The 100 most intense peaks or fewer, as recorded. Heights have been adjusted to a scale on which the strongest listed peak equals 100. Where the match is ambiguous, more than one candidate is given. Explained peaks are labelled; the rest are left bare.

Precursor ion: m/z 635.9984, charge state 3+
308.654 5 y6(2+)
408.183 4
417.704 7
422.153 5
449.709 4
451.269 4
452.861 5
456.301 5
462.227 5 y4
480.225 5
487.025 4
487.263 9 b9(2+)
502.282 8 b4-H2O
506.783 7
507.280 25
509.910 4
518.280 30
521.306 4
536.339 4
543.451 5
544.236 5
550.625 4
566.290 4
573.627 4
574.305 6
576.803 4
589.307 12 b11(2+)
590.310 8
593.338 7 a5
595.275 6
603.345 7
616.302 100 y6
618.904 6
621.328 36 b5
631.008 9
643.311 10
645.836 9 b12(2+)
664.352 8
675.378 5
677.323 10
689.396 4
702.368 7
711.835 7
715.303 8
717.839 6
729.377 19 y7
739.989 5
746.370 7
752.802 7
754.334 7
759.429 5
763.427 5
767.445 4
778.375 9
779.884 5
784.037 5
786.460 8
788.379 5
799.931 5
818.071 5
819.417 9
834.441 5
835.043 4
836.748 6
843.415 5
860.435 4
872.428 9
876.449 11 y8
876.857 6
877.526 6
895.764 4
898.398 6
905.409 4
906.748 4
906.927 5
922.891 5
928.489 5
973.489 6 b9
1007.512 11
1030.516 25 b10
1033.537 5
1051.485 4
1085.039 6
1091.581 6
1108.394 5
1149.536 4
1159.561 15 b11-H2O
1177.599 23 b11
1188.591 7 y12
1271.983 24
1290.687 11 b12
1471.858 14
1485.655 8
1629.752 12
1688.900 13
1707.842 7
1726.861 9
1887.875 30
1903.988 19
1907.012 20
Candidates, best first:
- RTYVTPPGTGFLPGDTAR 0.90
Modified residues: none
Molecular formula: C85H132N24O26
Calculated monoisotopic mass: 1904.9745 Da
Explained intensity: 33%
Backbone bonds with an ion: 7 of 17
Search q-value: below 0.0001
From protein: tRNA N6-adenosine threonylcarbamoyltransferase (OSGEP, Q9NPF4)
Precursor neutral mass: 1904.973 Da

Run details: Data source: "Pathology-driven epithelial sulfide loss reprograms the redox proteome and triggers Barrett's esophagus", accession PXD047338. Source organism: Homo sapiens. Experimental condition: material: esophageal biopsy. Digestion protease: trypsin. The experiment used timsTOF Pro 2 as its mass spectrometer.